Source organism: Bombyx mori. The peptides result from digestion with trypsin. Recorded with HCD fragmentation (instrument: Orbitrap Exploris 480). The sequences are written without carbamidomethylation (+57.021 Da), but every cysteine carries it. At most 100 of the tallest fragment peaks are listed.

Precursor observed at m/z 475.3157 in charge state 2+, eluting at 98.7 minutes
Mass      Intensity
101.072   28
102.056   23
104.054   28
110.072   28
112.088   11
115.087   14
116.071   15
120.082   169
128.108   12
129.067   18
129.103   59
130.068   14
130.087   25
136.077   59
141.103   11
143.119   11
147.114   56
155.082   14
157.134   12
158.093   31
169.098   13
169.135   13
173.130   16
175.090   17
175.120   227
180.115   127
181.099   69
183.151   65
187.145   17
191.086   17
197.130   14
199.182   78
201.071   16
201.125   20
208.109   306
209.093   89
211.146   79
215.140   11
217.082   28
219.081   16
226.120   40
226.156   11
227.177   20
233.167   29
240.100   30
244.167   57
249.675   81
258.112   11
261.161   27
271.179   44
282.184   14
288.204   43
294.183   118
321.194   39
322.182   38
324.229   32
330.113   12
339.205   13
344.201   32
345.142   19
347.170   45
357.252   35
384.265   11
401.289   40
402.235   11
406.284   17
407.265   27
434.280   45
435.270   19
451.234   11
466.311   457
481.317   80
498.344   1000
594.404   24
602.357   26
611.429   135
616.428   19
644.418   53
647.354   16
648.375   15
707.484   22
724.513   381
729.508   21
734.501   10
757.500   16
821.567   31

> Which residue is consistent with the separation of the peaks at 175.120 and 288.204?
Gap: 113.084 | Match: leucine or isoleucine (L/I) | Residue mass: 113.084

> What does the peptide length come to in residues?
8 residues long.

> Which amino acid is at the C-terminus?
Arginine, R.

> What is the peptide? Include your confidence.
#1 QPLLPLIR (99%)

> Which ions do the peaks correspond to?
{"a1": 101.072, "Imm-R-NH3": 112.088, "y1-NH3": 158.093, "y1": 175.120, "internal PL-CO": 183.151, "internal LL-CO": 199.182, "b2-H2O": 208.109, "b2-NH3": 209.093, "internal PL": 211.146, "b2": 226.120, "internal LL": 227.177, "y4++": 249.675, "y2-NH3": 271.179, "y2": 288.204, "b3-H2O": 321.194, "b3-NH3": 322.182, "internal PLL": 324.229, "b3": 339.205, "y3-NH3": 384.265, "y3": 401.289, "b4-H2O": 434.280, "parent-H2O++": 466.311, "y4-NH3": 481.317, "y4": 498.344, "y5-NH3": 594.404, "y5": 611.429, "b6-H2O": 644.418, "y6-NH3": 707.484, "y6": 724.513, "b7-H2O": 757.500, "y7": 821.567}

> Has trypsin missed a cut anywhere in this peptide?
Missed cleavages: none.

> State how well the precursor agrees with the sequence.
Taking 475.3133 as the calculated m/z, the error equals +5.1 ppm.